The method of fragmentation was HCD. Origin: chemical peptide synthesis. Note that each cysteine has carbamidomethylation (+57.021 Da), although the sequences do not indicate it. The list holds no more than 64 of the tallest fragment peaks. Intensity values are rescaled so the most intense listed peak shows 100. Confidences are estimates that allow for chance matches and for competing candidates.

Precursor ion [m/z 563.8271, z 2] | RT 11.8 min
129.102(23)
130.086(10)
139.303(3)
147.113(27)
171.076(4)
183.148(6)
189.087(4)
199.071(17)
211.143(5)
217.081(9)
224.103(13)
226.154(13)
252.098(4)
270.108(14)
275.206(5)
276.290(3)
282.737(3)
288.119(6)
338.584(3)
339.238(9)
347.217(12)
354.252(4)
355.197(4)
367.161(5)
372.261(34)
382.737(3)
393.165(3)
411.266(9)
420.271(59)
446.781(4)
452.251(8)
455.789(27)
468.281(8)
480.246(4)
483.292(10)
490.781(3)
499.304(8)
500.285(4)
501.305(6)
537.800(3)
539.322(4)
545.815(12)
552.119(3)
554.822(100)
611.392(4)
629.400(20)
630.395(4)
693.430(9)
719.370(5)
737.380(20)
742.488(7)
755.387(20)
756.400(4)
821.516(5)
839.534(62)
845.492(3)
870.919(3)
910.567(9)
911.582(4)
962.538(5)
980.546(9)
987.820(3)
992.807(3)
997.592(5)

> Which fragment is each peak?
y1 (147.11) | y2 (275.21) | y3 (372.26) | y4 (501.31) | y5 (629.40) | y6 (742.49) | y7 (839.53) | y7++ (420.27) | y8 (910.57) | y8++ (455.79) | y9 (997.59) | y9++ (499.30) | b2 (217.08) | b3 (288.12) | b7 (755.39) | b9 (980.55) | b9++ (490.78) | y1-H2O (129.10) | y1-NH3 (130.09) | y3-H2O (354.25) | y4-H2O (483.29) | y5-H2O (611.39) | y7-H2O (821.52) | y7-H2O++ (411.27) | y8-H2O++ (446.78) | b2-H2O (199.07) | b3-H2O (270.11) | b4-H2O (367.16) | b5-H2O (480.25) | b7-H2O (737.38) | b9-H2O (962.54) | a2 (189.09) | parent-H2O++ (554.82) | int PI-CO (183.15) | int PI (211.14) | int PK (226.15) | int PIK (339.24) | int KEP (355.20) | int PIKE (468.28) | int PIKEPK (693.43)

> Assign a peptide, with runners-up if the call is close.
ESAPIKEPKK 99%

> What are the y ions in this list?
y1, y2, y3, y4, y5, y6, y7, y8 and y9.

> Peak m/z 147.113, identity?
m/z: 147.113 | Ion: y1 | Description: the last residue (K), charge 1+

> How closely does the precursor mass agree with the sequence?
Referenced to the computed m/z of 563.8270, the error is +0.2 ppm.